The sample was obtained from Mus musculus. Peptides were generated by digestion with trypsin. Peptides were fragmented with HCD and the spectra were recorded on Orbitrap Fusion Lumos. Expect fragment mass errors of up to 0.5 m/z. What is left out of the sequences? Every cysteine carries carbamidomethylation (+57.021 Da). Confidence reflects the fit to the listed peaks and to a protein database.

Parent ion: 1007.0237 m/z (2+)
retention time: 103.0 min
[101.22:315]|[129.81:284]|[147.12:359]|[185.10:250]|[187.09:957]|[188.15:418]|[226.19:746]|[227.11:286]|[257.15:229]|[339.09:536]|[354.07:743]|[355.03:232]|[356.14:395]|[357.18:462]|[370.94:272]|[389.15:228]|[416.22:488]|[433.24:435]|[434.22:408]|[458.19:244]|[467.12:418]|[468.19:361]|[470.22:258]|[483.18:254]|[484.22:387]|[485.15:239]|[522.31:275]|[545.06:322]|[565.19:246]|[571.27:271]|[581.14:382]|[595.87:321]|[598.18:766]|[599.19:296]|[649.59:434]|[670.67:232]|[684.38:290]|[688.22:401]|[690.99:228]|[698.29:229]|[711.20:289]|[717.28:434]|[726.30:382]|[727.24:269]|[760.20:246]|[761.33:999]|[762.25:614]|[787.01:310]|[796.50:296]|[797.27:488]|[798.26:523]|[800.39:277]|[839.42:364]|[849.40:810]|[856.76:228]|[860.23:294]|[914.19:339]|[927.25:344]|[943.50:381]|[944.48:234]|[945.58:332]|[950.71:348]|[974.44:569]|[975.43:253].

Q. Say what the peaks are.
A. y(3) at 416.22, y(6) at 761.33, y(7) at 860.23, y(8) at 974.44, b(3) at 339.09, b(4) at 467.12, b(5) at 598.18, b(6) at 711.20, b(7) at 839.42, b(5) M+1 at 599.19, y(6) M+1 at 762.25, y(8) M+1 at 975.43

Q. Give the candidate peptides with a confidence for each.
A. LPQQMLQSLNVSEELQR
Reliability: confident, 99%

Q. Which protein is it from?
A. Cullin-7 (Cul7, Q8VE73), residues 1279 to 1295.

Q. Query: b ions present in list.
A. b3, b4, b5, b6 and b7.

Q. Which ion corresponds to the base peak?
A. What appears at m/z 761.33 is y(6), namely the last 6 residues (SEELQR), charge 1+.

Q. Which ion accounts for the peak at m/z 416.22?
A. m/z 416.22 corresponds to y(3), i.e. the last 3 residues (LQR), charge 1+.